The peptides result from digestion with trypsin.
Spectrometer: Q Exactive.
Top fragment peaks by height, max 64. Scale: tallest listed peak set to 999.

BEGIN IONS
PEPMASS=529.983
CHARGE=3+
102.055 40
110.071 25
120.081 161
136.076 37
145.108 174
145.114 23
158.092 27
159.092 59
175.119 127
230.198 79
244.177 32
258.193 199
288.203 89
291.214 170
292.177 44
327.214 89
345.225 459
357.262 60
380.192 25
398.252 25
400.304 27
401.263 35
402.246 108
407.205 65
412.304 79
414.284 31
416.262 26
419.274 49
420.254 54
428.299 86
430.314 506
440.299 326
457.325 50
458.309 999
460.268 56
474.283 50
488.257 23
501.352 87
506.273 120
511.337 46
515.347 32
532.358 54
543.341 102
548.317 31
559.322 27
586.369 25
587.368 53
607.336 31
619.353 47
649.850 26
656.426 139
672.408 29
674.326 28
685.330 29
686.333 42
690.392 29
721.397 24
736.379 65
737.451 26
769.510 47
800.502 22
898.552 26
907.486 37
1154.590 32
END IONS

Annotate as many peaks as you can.
y_1+ +K(+144.10): 291.21
y_2+ +E: 420.25
y_3+ +Q: 548.32
y_4+ +A: 619.35
y_5+ +A: 690.39
b_1+ +(+144.10)-L: 258.19
b_2+ +V: 357.26
b_3+ +W: 543.34
b_4+ +L: 656.43
b_5+ +L: 769.51
b_6+ +E: 898.55
y_2-H2O+: 402.25
y_9-H2O++: 607.34
a_1+: 230.20
a_3+: 515.35
immonium E: 102.06
immonium W: 159.09
cleaved tag: 145.11

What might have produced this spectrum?
(+144.10)-LVWLLEAAQEK(+144.10)
Probability: 99%

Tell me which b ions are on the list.
b1, b2, b3, b4, b5 and b6.

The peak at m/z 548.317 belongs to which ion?
The signal at m/z 548.317 corresponds to y_3+, namely the last 3 residues (QEK), charge 1+.